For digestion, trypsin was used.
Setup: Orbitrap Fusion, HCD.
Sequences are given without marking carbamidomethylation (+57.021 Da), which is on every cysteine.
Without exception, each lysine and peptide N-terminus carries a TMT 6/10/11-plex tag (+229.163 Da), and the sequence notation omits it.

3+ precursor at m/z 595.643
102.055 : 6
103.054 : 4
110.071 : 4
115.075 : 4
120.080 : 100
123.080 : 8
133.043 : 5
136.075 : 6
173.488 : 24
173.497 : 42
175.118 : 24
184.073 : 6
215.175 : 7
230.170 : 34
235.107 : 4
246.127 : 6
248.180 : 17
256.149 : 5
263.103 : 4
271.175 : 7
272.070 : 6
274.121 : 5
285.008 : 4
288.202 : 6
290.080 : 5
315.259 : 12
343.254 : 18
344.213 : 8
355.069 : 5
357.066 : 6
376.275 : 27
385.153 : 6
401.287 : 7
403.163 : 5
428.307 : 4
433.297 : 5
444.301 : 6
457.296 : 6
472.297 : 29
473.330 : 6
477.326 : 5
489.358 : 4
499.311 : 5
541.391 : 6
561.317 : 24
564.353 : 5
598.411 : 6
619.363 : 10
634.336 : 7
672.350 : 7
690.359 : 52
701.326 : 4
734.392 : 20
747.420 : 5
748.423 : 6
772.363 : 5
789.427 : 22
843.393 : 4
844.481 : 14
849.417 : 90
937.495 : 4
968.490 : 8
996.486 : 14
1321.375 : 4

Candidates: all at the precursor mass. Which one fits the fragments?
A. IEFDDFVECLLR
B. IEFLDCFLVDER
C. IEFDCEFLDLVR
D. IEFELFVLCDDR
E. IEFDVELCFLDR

A fits best. How many b and y ions does each candidate match? 12 for A, 4 for B, 5 for C, 5 for D and 5 for E.

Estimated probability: 0.99
Annotated peaks:
120.080,F immonium
849.417,b5
690.359,y5
230.170,intact tag
472.297,b2
561.317,y4
175.118,y1
789.427,y6
734.392,b4
343.254,b1
996.486,b6
315.259,a1
619.363,b3
968.490,a6
672.350,y5-H2O
401.287,y3
271.175,y2-NH3
288.202,y2
385.153,int(ECL-H2O)
246.127,int(CL-CO)
102.055,E immonium
272.070,int(EC-H2O)
444.301,a2
290.080,int(EC)
403.163,int(ECL)
274.121,int(CL)
133.043,C(cam) immonium
235.107,int(FD-CO)
263.103,int(FD)